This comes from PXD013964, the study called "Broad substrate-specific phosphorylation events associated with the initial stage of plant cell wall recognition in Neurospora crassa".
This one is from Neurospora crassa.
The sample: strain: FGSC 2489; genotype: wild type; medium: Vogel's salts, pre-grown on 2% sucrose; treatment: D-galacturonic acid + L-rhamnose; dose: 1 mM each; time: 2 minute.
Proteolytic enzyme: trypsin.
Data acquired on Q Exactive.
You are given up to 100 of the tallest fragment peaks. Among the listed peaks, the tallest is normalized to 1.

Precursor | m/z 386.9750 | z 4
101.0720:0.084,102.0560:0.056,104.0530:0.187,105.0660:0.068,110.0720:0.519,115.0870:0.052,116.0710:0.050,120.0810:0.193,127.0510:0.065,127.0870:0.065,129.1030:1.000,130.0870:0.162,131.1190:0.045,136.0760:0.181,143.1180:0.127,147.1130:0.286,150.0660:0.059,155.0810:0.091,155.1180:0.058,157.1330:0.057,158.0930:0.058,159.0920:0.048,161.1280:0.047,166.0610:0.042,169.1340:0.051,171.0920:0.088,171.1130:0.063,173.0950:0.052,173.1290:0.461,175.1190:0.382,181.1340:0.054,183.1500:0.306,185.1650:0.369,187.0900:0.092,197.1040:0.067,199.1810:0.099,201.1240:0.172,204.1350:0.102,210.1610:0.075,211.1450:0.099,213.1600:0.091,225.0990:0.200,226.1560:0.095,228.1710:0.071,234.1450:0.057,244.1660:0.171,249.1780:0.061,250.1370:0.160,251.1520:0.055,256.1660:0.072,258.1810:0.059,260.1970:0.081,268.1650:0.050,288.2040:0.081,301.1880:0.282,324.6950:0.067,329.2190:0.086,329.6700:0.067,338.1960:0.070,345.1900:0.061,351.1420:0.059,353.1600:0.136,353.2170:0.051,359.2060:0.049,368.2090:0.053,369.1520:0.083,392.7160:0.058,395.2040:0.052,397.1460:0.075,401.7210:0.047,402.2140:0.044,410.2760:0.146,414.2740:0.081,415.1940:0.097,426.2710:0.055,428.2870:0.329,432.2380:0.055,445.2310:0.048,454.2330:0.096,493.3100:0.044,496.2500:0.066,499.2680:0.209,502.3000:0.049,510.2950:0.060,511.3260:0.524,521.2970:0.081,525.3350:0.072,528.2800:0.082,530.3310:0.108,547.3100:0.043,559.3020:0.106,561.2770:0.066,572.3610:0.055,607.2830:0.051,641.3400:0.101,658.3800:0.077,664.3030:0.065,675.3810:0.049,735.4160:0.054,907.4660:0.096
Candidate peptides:
1. TVKVPLGDSHPLGPK, 0.99
Modified residues: none | Elemental formula: C70H117N19O20 | Cleavages seen: 12 of 14 | Source protein: guanosine-diphosphatase (NCU03713, Q1K7Y7) | Residues: 372-386 | Taxon: Neurospora crassa | Neutral mass: 1543.871 Da
Ion assignments:
* 129.1030 = y1-H2O
* 511.3260 = y5
* 110.0720 = H immonium
* 173.1290 = a2
* 428.2870 = b4
* 147.1130 = y1
* 301.1880 = y3
* 201.1240 = b2
* 244.1660 = y2
* 130.0870 = y1-NH3
* 410.2760 = b4-H2O
* 559.3020 = y11++
* 454.2330 = y9++
* 907.4660 = y9
* 226.1560 = y2-H2O
* 329.2190 = b3
* 414.2740 = y4
* 397.1460 = internal-GDSH
* 525.3350 = b5
* 256.1660 = y5++
* 324.6950 = y6++
* 735.4160 = y7
* 368.2090 = y7++
* 607.2830 = internal-PLGDSH
* 268.1650 = internal-PLG
* 359.2060 = y7-H2O++
* 445.2310 = y9-H2O++